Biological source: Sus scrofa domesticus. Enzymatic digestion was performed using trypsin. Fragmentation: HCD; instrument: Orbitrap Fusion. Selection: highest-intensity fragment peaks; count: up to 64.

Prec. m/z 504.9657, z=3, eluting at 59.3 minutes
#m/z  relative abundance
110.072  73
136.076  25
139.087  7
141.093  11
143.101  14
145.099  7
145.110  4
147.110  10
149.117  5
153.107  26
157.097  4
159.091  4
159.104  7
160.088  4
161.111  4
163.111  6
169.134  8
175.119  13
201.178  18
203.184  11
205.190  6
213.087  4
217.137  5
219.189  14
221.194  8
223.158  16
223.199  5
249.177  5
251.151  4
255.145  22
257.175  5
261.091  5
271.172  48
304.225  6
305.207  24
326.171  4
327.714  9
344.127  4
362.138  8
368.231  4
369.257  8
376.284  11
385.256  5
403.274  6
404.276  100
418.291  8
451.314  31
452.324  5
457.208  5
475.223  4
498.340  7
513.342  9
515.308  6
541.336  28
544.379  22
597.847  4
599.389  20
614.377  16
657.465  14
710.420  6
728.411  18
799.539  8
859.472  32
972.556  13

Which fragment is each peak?
immonium H = 110.07; y(1) = 175.12; HL-CO internal = 223.16; HL internal = 251.15; y(2)-NH3 = 255.15; ME internal = 261.09; b(2)++ = 271.17; b(3)++ = 327.71; MET-H2O internal = 344.13; MET internal = 362.14; y(3)-NH3 = 368.23; a(1) = 376.28; y(3) = 385.26; LMET internal = 475.22; y(4) = 498.34; a(2) = 513.34; b(2) = 541.34; y(5) = 599.39; y(6)-H2O = 710.42; y(7) = 859.47; y(8) = 972.56

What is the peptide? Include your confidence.
[iTRAQ8plex]-VHLMETLLPR [99%]

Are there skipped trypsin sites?
None were missed.

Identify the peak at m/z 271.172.
The ion observed at m/z 271.172 is b(2)++. It represents the first 2 residues (VH), charge 2+.

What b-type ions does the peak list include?
b2 and b3.

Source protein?
Alpha-1,4 glucan phosphorylase (A0A8D2C2H4), residues 917 to 926; the same sequence is also encoded elsewhere (other genes: 10).